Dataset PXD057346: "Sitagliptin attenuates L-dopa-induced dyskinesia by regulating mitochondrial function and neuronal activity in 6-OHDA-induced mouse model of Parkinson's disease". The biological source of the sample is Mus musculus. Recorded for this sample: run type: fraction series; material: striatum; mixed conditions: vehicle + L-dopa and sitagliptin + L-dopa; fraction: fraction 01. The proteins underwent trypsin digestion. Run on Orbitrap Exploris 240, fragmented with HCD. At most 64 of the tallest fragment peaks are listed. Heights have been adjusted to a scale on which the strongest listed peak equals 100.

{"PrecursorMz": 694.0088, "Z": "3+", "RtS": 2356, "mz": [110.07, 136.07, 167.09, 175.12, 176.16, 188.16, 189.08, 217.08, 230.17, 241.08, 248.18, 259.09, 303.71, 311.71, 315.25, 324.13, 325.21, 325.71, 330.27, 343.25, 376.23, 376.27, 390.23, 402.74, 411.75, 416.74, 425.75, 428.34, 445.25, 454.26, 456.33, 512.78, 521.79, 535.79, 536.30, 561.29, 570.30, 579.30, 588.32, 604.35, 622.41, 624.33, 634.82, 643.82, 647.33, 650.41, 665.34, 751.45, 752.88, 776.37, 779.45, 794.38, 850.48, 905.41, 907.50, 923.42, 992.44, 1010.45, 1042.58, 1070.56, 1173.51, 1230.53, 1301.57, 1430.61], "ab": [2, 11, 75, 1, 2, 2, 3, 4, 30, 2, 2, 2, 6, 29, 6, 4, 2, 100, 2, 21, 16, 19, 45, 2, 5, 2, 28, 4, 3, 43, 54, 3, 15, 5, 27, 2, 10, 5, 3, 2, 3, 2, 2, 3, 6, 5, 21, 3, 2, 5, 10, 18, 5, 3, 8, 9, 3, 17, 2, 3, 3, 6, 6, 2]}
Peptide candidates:
1. [+229.1629]-IIH[+57.0215]EAGYSEEEC[+57.0215]K[+229.1629] [fairly high]
Elemental formula: C84[13C]8H144N20[15N]2O30S
Theoretical neutral mass: 2079.0349 Da
Intensity explained: 77%
Source protein: Guanine nucleotide-binding protein G(i) subunit alpha-1 (Gnai1, B2RSH2)
Precursor neutral mass: 2079.005 Da
Stretches of unproven order: none
Peak identities: b3²⁺ = 325.71, b2 = 456.33, b4²⁺ = 390.23, b6²⁺ = 454.26, whole tag = 230.17, b5²⁺ = 425.75, y2 = 536.30, b1 = 343.25, y3 = 665.34, y1 = 376.27, y4 = 794.38, y6 = 1010.45, immonium Y = 136.07, b4 = 779.45, b8-H2O²⁺ = 570.30, y5 = 923.42, b6 = 907.50, y8 = 1230.53, y3-H2O = 647.33, a1 = 315.25, y9 = 1301.57, b7²⁺ = 535.79, b5 = 850.48, y4-H2O = 776.37, b8²⁺ = 579.30, b3 = 650.41, internal SE = 217.08, a2 = 428.34, internal H[+57.0215]E = 324.13, a4 = 751.45, a3 = 622.41, internal SE-CO = 189.08, y7 = 1173.51, y5-H2O = 905.41, y6-H2O = 992.44, b9²⁺ = 643.82, b6-H2O²⁺ = 445.25, b7 = 1070.56, a7 = 1042.58, b9-H2O²⁺ = 634.82, immonium H = 110.07, internal EE = 259.09, y10 = 1430.61, internal EE-H2O = 241.08, b5-H2O²⁺ = 416.74